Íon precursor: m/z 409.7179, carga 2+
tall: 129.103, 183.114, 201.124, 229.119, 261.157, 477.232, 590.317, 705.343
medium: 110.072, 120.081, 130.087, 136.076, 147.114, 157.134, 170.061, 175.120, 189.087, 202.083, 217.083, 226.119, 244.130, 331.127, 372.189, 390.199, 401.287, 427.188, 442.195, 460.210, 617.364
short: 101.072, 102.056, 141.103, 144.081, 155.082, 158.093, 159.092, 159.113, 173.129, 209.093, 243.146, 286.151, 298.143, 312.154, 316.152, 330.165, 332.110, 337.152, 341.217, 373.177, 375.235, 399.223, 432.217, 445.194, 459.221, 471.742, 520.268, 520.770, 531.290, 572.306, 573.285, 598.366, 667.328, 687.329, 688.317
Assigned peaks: y1 +K at 147.114, y2 +N at 261.157, y3 +E at 390.199, y4 +S at 477.232, y5 +I at 590.317, y6 +D at 705.343, b2 +LD at 229.119, y1-H2O at 129.103, y1-NH3 at 130.087, y2-H2O at 243.146, y2-NH3 at 244.130, y3-H2O at 372.189, y3-NH3 at 373.177, y4-H2O at 459.221, y4-NH3 at 460.210, y5-H2O at 572.306, y5-NH3 at 573.285, y6-H2O at 687.329, y6-NH3 at 688.317, a2 at 201.124, int. SE-CO at 189.087, int. SE at 217.083, int. DIS-H2O at 298.143, int. ISE-H2O at 312.154, int. DIS at 316.152, int. ISE at 330.165, int. SEN at 331.127, int. DISE at 445.194, imm. E at 102.056
Proposed peptide: LDISENK
Est. probability: 0.95
Close rivals: LDLSENK - 0.05
The sequence fits with Ile and with Leu.
Theoretical neutral mass: 817.4181 Da
Precursor error: +3.8 ppm
Intensity explained: 68%
Measured neutral mass: 817.421 Da
Order not shown by the fragments: none

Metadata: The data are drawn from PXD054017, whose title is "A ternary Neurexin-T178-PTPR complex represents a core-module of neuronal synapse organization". Organisms in this study: Mus musculus and Rattus norvegicus. Protein cleavage by trypsin. Frag. method: HCD.